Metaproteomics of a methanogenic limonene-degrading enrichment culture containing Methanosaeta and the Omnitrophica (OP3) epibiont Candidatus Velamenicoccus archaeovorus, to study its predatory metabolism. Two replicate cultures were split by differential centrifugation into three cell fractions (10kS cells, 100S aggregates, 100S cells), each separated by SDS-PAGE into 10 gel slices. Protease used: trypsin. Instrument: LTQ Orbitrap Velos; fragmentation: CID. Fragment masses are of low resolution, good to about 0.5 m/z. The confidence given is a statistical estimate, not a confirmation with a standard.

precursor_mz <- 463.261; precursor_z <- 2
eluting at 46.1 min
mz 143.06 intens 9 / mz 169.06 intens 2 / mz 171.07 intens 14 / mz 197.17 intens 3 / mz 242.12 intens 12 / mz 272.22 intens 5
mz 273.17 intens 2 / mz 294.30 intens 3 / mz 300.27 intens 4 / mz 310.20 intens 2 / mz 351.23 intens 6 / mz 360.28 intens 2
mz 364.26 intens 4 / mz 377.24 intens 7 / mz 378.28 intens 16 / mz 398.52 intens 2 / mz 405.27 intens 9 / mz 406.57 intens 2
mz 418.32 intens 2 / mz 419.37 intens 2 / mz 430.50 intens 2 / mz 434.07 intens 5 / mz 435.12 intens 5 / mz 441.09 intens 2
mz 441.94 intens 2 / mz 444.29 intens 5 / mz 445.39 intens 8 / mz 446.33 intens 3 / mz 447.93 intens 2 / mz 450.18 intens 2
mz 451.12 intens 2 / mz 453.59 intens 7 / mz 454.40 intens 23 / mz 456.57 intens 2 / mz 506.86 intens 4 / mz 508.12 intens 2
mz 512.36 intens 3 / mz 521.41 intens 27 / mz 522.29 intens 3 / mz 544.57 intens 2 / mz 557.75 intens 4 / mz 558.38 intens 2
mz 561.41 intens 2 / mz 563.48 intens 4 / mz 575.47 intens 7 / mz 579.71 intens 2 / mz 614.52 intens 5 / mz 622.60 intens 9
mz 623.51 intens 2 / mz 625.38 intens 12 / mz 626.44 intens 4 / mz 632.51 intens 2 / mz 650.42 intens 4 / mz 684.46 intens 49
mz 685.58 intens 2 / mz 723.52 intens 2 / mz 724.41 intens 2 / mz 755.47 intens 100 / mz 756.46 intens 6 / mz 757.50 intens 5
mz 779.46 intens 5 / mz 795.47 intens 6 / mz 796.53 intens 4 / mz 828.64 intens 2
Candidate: GLAYGLGFK
Probability: 99%
Chemical formula: C45H68N10O11 | Monoisotopic mass: 924.5069 Da | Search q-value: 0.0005 | Precursor neutral mass: 924.507 Da
Fragment matches:
755.47 y7
684.46 y6
521.41 y5
454.40 parent-H2O++
378.28 y7++
171.07 b2
242.12 b3
143.06 a2
405.27 b4
377.24 a4
575.47 b6
351.23 y3
756.46 y7 isotope
444.29 b5-H2O
779.46 b8
294.30 y2
522.29 y5 isotope
685.58 y6 isotope